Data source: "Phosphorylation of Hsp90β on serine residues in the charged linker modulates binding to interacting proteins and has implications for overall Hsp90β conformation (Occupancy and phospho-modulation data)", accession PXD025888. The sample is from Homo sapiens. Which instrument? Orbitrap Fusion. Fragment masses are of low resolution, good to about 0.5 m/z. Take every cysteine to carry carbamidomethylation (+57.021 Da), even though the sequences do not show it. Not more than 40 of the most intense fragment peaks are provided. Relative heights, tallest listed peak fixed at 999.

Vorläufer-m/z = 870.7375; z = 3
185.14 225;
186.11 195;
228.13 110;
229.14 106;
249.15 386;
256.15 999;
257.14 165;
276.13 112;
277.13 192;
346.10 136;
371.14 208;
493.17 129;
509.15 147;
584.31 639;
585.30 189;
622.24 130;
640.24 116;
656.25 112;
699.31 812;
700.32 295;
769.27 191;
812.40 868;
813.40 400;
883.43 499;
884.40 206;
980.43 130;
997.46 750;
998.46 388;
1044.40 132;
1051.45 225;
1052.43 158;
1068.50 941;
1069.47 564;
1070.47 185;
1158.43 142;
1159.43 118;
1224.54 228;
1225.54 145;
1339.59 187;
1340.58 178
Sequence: IYDDDFFQNLDGVANALDNVDAR(+10) (0.99)
Theoretical neutral mass: 2609.1909 Da | Error: -0.1 ppm | Matched intensity: 86% | Residues the ladder does not order: I1-Y2, F7-Q8, G12-V13, N19-V20
Ions assigned:
185.14  y1
249.15  a2
256.15  y2
277.13  b2
371.14  y3
584.31  y5
585.30  y5 iso1
622.24  b5
699.31  y6
700.32  y6 iso1
769.27  b6
812.40  y7
813.40  y7 iso1
883.43  y8
884.40  y8 iso1
980.43  y9-NH3
997.46  y9
998.46  y9 iso1
1044.40  b8
1051.45  y10-NH3
1068.50  y10
1069.47  y10 iso1
1158.43  b9
1159.43  b9 iso1
1224.54  y12
1225.54  y12 iso1
1339.59  y13
1340.58  y13 iso1